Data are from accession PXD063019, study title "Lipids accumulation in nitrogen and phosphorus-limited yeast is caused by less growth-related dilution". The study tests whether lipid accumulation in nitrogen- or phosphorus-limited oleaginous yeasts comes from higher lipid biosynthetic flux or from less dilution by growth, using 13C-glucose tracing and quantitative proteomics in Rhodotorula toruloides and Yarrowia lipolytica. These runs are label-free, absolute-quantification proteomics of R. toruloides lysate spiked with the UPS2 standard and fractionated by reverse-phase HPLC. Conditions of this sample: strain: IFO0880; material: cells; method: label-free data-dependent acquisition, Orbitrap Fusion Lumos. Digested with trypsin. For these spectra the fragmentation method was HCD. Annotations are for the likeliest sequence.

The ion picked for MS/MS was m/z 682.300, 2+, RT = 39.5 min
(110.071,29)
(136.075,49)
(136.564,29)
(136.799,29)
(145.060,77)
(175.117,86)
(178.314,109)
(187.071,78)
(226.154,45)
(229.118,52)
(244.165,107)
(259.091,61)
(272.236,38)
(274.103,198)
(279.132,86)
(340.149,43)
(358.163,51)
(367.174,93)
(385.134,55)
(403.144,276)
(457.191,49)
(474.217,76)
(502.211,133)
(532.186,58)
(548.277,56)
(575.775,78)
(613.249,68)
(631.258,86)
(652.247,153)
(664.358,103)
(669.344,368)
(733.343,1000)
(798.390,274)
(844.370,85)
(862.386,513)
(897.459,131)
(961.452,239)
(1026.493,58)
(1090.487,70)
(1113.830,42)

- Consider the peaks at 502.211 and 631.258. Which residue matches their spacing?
  A residue mass of 129.043, that of glutamate (E), matches the observed gap of 129.047.

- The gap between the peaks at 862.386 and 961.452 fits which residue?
  The distance between the peaks is 99.066, which fits the residue mass of valine (V), 99.068.

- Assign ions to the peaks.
  175.117 -> y1 +R, 733.343 -> y5, 367.174 -> y5++, 862.386 -> y6 +E, 961.452 -> y7 +V, 1090.487 -> y8 +E, 145.060 -> b2 +SG, 274.103 -> b3 +E, 403.144 -> b4 +E, 502.211 -> b5 +V, 631.258 -> b6 +E, 669.344 -> y5-CH4SO, 798.390 -> y6-CH4SO, 844.370 -> y6-H2O, 897.459 -> y7-CH4SO, 1026.493 -> y8-CH4SO, 385.134 -> b4-H2O, 613.249 -> b6-H2O, 474.217 -> a5, 187.071 -> GE internal, 229.118 -> EV internal, 259.091 -> EE internal

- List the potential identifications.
  SGEEVEPWQM(+15.99)R
Match probability: 0.99

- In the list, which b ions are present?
  b2, b3, b4, b5 and b6.

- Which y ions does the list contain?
  y1, y5, y6, y7 and y8.